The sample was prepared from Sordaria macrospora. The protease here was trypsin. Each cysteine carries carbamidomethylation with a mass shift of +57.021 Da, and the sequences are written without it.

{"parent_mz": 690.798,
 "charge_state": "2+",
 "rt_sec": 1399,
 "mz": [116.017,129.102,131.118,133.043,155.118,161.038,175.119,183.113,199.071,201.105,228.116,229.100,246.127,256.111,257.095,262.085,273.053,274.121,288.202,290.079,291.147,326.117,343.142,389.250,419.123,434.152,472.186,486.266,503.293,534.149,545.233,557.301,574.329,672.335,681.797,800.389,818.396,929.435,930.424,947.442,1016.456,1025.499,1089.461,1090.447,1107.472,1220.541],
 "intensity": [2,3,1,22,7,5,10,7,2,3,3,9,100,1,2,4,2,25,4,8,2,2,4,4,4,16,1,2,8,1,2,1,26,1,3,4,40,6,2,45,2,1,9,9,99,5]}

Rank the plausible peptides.
CLCEEDANTLR
Chance of being right: 99%

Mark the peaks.
- 175.12: y_1
- 288.20: y_2
- 389.25: y_3
- 503.29: y_4
- 574.33: y_5
- 818.40: y_7
- 947.44: y_8
- 1107.47: y_9
- 274.12: b_2
- 434.15: b_3
- 486.27: y_4-NH3
- 557.30: y_5-NH3
- 672.34: y_6-NH3
- 800.39: y_7-H2O
- 929.44: y_8-H2O
- 930.42: y_8-NH3
- 1089.46: y_9-H2O
- 1090.45: y_9-NH3
- 545.23: y_9-H2O(2+)
- 256.11: b_2-H2O
- 133.04: a_1
- 246.13: a_2
- 681.80: parent-H2O(2+)
- 262.09: internal CE-CO
- 290.08: internal CE
- 419.12: internal CEE
- 534.15: internal CEED

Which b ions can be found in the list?
b2 and b3.

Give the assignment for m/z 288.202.
The peak at m/z 288.202 belongs to y_2, i.e. the last 2 residues (LR), charge 1+.

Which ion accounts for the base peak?
The ion at m/z 246.127 is a_2, corresponding to the first 2 residues (CL), charge 1+, minus CO.

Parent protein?
NTF2-like domain-containing protein (SMACR_05855, A0A8S8ZIM7), residues 175 to 185.